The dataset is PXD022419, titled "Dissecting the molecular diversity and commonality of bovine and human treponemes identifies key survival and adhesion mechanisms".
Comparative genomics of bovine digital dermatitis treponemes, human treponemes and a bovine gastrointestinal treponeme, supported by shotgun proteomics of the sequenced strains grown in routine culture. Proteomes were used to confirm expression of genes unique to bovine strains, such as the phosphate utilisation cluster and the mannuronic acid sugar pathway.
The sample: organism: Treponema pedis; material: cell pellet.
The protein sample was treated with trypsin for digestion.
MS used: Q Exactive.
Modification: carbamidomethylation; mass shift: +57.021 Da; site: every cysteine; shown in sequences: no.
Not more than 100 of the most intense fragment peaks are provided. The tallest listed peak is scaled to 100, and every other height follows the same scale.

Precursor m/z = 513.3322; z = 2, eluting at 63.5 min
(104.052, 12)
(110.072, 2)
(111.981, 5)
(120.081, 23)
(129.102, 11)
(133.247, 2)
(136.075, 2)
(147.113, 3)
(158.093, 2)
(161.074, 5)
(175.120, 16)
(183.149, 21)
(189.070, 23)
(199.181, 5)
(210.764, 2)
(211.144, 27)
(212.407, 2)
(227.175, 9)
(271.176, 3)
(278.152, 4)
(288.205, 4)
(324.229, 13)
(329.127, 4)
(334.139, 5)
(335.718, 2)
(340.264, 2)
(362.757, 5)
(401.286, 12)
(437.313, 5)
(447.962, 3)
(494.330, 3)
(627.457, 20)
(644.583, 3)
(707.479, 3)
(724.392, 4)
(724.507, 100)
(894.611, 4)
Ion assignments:
175.12: y1+ +R
288.21: y2+ +I
401.29: y3+ +L
627.46: y5+ +LI
724.51: y6+ +P
362.76: y6++
894.61: y8+ +GI
189.07: b2+ +MG
158.09: y1-NH3+
271.18: y2-NH3+
707.48: y6-NH3+
161.07: a2+
183.15: IP-CO internal
199.18: LI-CO internal
211.14: IP internal
227.18: LI internal
324.23: IPL internal
437.31: IPLI internal
104.05: imm. M
Candidate: MGIPLILIR
How sure: confident
Monoisotopic mass: 1024.6467 Da | Precursor error: +3.1 ppm | Explained intensity: 77% | Cleavages seen: 7 of 8 | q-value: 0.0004 | Protein match: Adenine phosphoribosyltransferase (apt, S6A8R2) | Measured neutral mass: 1024.650 Da | Stretches of unproven order: none